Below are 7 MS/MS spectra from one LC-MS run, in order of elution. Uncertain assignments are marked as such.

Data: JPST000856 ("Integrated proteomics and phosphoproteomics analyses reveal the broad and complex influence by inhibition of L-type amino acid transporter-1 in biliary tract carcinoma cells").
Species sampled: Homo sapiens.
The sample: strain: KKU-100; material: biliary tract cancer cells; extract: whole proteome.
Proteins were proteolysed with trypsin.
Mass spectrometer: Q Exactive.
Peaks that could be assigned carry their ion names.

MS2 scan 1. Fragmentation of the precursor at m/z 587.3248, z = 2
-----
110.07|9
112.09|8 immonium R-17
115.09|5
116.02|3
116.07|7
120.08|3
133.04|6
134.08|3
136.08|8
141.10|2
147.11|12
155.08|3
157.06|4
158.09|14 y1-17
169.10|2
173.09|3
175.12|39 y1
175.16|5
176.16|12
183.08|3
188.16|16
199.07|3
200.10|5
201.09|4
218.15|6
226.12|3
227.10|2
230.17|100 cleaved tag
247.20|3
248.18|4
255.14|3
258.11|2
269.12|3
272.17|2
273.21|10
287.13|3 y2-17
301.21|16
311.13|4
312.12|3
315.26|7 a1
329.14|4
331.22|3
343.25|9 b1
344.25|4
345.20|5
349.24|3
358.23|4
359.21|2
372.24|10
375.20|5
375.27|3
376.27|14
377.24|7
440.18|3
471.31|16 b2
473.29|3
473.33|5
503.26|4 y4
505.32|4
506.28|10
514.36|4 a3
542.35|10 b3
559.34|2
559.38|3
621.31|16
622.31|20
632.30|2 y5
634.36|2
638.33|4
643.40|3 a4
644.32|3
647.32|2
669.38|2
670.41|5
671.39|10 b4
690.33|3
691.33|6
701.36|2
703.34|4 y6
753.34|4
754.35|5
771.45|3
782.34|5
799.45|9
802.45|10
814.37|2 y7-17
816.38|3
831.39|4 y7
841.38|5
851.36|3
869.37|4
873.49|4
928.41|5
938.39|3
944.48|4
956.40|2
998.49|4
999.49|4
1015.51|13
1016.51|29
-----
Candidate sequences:
1. (tmt)-LQAEAQER	0.55
2. (tmt)-LQAEQAER	0.10

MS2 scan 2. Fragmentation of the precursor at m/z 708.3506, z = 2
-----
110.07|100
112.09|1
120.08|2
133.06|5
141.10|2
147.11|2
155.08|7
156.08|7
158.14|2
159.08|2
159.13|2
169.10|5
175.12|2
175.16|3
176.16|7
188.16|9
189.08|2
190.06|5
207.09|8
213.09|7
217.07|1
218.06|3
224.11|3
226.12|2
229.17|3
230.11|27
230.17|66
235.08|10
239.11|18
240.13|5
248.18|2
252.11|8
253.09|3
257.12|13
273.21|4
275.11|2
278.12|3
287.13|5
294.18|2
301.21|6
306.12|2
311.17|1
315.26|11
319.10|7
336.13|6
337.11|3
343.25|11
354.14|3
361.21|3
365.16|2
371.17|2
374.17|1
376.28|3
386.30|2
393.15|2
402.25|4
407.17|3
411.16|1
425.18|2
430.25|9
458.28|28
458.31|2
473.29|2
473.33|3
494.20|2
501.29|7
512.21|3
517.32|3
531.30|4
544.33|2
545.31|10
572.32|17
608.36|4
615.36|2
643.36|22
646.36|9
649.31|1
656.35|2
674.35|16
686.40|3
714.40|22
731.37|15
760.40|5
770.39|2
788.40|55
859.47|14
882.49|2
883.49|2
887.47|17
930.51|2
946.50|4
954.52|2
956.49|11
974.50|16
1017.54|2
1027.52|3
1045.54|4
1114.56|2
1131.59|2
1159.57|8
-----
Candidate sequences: unidentified

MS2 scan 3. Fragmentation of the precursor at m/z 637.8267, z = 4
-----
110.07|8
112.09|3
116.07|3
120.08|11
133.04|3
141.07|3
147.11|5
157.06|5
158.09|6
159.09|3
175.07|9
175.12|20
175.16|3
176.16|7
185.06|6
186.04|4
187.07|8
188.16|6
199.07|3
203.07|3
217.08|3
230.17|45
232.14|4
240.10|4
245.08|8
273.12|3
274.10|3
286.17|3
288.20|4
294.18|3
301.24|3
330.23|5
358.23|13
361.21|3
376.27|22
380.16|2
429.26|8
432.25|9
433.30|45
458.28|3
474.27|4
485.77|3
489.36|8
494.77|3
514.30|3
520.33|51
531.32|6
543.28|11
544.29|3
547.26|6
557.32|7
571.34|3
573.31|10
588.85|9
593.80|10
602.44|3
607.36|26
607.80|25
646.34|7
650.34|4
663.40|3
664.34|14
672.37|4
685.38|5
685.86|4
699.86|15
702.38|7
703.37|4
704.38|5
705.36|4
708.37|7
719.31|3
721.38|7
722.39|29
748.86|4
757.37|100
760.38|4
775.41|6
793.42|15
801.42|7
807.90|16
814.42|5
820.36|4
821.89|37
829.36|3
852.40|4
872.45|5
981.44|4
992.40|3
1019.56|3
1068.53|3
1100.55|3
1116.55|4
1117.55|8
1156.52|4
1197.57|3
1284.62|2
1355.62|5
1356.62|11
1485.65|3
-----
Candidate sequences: none found
Several fragments fit a peptide of similar m/z: (tmt)-VEDVEALDR (2+, m/z 637.84): y1 175.12, b2 458.28, y4 474.27, b3 573.31, b4 672.37, y6 702.38, b5 801.42, b6 872.45

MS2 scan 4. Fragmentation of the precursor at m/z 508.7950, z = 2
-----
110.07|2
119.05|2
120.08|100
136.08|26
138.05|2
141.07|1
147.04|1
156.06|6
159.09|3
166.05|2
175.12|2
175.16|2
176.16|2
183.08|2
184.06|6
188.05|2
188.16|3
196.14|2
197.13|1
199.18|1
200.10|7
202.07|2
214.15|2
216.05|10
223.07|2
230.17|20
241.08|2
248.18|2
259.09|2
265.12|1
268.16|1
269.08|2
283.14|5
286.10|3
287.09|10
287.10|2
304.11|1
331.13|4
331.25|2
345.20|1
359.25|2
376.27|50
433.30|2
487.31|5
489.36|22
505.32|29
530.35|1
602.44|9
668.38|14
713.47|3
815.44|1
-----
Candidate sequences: no confident match

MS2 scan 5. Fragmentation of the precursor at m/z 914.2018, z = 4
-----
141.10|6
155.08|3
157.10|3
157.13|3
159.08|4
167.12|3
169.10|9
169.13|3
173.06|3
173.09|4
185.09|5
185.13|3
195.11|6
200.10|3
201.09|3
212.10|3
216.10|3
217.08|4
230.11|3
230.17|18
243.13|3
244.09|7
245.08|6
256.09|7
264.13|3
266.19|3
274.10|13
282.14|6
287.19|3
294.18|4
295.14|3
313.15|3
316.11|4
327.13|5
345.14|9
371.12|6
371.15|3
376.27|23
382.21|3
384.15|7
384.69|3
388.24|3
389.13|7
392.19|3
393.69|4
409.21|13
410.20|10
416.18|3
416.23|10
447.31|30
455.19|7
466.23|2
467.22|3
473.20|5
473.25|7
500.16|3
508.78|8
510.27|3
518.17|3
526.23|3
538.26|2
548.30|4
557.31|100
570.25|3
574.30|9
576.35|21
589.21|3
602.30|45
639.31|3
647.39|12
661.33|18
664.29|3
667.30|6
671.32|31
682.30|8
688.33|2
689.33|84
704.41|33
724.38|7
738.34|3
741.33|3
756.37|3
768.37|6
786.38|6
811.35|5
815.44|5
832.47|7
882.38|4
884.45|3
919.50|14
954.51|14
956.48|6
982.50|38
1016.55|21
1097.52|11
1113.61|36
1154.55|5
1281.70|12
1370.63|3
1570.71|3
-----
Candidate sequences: unassigned

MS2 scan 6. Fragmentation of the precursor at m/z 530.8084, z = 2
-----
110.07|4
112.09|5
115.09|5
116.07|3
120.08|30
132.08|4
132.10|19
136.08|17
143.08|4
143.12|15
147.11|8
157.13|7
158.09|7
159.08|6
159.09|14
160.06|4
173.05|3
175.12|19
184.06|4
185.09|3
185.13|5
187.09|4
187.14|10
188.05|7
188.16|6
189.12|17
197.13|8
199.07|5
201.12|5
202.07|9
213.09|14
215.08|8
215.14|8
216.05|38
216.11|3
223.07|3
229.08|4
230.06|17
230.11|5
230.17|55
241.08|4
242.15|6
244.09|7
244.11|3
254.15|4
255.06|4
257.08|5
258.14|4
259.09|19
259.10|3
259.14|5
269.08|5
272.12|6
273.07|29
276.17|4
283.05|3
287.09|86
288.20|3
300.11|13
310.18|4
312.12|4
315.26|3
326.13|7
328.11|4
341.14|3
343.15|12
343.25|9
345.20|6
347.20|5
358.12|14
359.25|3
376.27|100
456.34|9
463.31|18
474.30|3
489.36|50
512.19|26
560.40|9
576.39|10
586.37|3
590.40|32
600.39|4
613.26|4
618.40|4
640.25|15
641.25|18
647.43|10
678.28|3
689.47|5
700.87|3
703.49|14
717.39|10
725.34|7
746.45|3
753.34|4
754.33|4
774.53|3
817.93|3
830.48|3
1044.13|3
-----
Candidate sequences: unidentified

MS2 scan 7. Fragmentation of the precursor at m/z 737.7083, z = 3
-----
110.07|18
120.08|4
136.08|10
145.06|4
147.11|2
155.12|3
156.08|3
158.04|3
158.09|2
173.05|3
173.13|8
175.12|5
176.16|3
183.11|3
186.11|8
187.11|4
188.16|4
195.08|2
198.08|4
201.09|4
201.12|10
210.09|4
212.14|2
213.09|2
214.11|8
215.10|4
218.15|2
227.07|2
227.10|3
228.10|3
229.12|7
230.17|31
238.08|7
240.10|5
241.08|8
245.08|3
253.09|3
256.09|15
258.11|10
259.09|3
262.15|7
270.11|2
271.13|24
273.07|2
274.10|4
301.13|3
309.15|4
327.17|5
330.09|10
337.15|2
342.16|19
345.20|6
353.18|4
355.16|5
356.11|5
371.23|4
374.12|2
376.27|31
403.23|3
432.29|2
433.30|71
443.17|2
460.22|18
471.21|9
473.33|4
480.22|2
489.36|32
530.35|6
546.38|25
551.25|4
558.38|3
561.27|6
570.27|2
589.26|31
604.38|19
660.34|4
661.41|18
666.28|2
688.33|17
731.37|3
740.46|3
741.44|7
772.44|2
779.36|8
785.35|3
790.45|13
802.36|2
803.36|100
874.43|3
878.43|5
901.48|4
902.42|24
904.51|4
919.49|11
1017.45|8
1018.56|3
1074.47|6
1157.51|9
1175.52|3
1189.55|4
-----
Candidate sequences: none found